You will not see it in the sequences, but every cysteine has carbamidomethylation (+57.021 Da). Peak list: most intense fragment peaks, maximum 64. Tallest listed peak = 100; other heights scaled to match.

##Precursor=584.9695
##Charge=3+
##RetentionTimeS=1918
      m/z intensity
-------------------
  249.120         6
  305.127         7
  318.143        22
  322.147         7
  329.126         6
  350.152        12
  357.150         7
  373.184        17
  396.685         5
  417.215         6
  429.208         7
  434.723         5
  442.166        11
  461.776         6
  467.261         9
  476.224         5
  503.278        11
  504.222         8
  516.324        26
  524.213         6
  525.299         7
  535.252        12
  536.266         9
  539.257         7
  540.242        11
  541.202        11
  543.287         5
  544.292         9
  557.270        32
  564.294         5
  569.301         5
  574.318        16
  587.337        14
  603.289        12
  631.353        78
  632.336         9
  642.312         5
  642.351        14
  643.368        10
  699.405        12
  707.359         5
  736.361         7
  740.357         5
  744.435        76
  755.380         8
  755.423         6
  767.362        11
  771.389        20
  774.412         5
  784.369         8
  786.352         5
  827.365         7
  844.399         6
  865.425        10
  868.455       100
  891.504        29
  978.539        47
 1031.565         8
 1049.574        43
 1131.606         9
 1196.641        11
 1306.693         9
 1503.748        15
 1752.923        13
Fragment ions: y3 +K[Glutaryl]VR 516.32, y4 +D 631.35, y5 +I 744.44, y6 +F 891.50, y7 +S 978.54, y8 +A 1049.57, y8²⁺ 525.30, y9 +F 1196.64, b4 429.21, b5 +Q 557.27, b12²⁺ 740.36, y8-H2O 1031.57, y10-H2O 1306.69, b5-H2O 539.26, b5-NH3 540.24, b8-H2O 844.40, NNQF internal 504.22
What it could be:
  SLNNQFASFIDK[Glutaryl]VR: 90%
Elemental formula: C78H121N21O25 | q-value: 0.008 | Neutral mass: 1751.887 Da

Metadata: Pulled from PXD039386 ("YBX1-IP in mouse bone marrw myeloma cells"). The sample originates from Mus musculus. Sample details: material: bone marrow myeloma cells; treatment: immunoprecipitation with anti-YBX1 antibody; extract: YBX1 immunoprecipitate, in-gel trypsin digest. Enzyme: trypsin. MS2 spectra: CID, acquired on Q Exactive HF.